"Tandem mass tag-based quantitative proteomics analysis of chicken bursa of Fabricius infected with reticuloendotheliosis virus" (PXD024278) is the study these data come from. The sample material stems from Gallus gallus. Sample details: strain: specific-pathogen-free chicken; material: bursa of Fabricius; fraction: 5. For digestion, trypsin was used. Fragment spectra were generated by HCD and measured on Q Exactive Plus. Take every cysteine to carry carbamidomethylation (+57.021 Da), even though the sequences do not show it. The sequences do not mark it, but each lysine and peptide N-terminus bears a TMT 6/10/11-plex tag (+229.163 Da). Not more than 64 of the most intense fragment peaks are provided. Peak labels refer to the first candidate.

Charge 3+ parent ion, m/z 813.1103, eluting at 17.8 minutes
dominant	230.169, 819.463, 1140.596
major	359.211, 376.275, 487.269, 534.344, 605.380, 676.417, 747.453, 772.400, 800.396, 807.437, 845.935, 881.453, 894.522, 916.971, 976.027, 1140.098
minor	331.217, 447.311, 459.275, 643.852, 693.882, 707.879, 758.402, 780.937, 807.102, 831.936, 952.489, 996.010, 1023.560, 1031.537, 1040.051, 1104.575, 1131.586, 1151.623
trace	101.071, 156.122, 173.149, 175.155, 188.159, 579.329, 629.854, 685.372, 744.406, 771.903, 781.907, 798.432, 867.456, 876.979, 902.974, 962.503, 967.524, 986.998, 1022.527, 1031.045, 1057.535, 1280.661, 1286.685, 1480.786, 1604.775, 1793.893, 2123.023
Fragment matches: 376.275 y1, 447.311 y2, 534.344 y3, 605.380 y4, 676.417 y5, 747.453 y6, 894.522 y7, 1023.560 y8, 1151.623 y9, 1280.661 y10, 819.463 y11^2, 876.979 y12^2, 976.027 y14^2, 1040.051 y15^2, 359.211 b1, 487.269 b2, 685.372 b4, 800.396 b5, 579.329 b6^2, 1286.685 b7, 643.852 b7^2, 707.879 b8^2, 772.400 b9^2, 845.935 b10^2, 881.453 b11^2, 916.971 b12^2, 952.489 b13^2, 996.010 b14^2, 1031.045 y15-H2O^2, 986.998 b14-H2O^2, 1022.527 b15-H2O^2, 331.217 a1, 459.275 a2, 807.102 precursor-H2O^3, 807.437 precursor-NH3^3, 744.406 KEQE internal, 101.071 Q immonium, 230.169 tag ion, 1031.537 y15-H2O^2 13C
Suggested sequence: EQPTDKEQEFAAASAK [99%]
Mods: only the fixed ones
Elemental formula: C98[13C]12H176N23[15N]3O35
Monoisotopic mass: 2436.3105 Da
Explained intensity: 77%
Backbone bonds with an ion: 14 of 15
From protein: Erythrocyte membrane protein band 4.1 like 3 (EPB41L3, A0A8V0XC14)
Species: Gallus gallus
Order not fixed by the main ion series: P3-T4